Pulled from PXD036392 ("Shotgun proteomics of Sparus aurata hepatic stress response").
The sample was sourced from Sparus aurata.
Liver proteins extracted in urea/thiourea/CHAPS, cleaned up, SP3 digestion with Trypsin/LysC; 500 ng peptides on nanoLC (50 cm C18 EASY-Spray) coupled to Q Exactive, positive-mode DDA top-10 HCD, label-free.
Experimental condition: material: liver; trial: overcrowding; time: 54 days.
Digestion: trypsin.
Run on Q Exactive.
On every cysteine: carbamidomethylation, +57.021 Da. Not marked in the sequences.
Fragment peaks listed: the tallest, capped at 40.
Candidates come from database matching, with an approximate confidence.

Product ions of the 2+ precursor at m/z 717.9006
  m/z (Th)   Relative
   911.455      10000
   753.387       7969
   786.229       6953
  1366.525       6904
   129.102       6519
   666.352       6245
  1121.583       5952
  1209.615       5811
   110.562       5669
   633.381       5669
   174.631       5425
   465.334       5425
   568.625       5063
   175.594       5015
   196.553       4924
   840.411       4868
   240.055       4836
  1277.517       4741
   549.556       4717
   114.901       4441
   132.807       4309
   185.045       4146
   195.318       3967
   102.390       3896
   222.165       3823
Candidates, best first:
1. LISPLASSPAEPPR 90%
Modified residues: none
Formula: C64H107N17O20
Calculated mass: 1433.7878 Da
Matched intensity: 26%
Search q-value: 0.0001
Protein's organism: Sparus aurata
Residues whose order the peaks leave open: L1-S3, P4-L5, P9-R14
Annotation:
666.352  y6
753.387  y7
840.411  y8
911.455  y9
1121.583  y11